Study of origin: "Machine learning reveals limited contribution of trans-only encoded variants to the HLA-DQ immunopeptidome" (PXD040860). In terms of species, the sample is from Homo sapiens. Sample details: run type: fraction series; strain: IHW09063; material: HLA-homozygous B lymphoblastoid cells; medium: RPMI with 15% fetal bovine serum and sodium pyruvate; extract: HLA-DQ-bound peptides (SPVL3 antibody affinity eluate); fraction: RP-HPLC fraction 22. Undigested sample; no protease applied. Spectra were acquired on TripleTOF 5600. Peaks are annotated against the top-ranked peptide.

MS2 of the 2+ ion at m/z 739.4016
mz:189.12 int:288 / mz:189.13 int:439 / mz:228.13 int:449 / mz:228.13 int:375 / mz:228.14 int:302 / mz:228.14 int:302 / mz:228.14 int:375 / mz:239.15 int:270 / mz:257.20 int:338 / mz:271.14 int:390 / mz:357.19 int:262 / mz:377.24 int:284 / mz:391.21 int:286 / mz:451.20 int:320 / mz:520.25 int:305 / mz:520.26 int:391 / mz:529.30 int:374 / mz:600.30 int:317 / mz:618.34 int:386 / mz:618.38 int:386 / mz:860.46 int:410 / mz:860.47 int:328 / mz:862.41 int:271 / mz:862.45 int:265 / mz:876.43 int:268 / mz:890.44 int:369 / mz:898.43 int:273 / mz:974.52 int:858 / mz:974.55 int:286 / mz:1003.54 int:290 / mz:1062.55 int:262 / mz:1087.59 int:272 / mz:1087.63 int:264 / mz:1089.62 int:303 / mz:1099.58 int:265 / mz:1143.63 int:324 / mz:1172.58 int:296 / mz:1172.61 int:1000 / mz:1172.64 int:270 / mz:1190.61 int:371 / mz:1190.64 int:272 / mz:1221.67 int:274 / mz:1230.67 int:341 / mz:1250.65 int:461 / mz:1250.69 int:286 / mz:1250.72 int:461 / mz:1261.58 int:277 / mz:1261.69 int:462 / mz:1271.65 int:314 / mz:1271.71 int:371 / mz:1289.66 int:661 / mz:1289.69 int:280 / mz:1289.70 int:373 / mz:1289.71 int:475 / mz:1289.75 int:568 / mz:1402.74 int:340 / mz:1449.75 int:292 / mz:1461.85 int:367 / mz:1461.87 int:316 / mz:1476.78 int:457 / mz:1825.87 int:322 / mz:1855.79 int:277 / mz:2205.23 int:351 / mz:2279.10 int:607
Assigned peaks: 189.12 y2 | 860.47 y8 | 974.52 y9 | 1087.59 y10 | 1250.65 y11 | 228.14 b2 | 391.21 b3 | 618.34 b5 | 860.46 b7 | 1190.61 b10 | 1289.66 b11 | 600.30 b5-H2O | 1172.58 b10-H2O | 1271.65 b11-H2O | 1261.69 a11 | 520.25 int. YLNE
Assignment: VQYLNEIKDSVVA
Estimated confidence: 99%
Monoisotopic mass: 1476.7824 Da
Cleavages seen: 7 of 12
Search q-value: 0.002
From protein: Elongation factor 2 (EEF2, P13639)
Residues: 669-681
Species: Homo sapiens
Order not fixed by the main ion series: V1-Q2, E6-I7, K8-S10, V12-A13